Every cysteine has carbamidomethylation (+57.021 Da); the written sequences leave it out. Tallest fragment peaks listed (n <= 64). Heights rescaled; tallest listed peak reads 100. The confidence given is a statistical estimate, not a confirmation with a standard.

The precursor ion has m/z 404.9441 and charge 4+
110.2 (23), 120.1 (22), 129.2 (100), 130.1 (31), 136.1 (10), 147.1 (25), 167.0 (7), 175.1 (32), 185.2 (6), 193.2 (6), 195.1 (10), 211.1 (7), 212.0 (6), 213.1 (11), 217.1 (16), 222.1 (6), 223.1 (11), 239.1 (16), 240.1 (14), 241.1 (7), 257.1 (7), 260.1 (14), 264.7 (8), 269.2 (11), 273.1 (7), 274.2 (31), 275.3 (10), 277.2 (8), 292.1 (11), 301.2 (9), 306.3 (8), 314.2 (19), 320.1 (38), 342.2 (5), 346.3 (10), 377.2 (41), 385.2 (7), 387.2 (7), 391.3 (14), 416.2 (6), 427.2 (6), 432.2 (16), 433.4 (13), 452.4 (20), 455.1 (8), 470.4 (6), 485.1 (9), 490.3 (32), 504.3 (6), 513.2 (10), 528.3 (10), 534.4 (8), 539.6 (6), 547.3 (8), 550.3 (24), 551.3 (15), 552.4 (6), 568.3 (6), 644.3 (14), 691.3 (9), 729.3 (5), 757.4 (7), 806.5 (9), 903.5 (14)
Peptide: MKTDTHPDYHMIK (prob. 0.99)
Chemical formula: C70H109N19O21S2
Calculated mass: 1615.7487 Da
Bonds covered: 6 of 12
Precursor neutral mass: 1615.747 Da
Order not fixed by the main ion series: M1-H6, M11-I12
Peaks accounted for:
m/z 147.1: y1
m/z 391.3: y3
m/z 528.3: y4
m/z 264.7: y4++
m/z 691.3: y5
m/z 346.3: y5++
m/z 806.5: y6
m/z 903.5: y7
m/z 452.4: y7++
m/z 129.2: y1-H2O
m/z 260.1: b2 or y2
m/z 110.2: immonium H
m/z 136.1: immonium Y

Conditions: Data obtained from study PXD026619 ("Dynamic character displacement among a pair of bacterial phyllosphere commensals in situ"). Organisms in this study: Rhizobium sp. Leaf68 and Sphingomonas sp. Leaf257. Protease used: trypsin. Spectra were recorded on Orbitrap Fusion using HCD fragmentation. The fragment scans are low resolution (about ±0.5 m/z).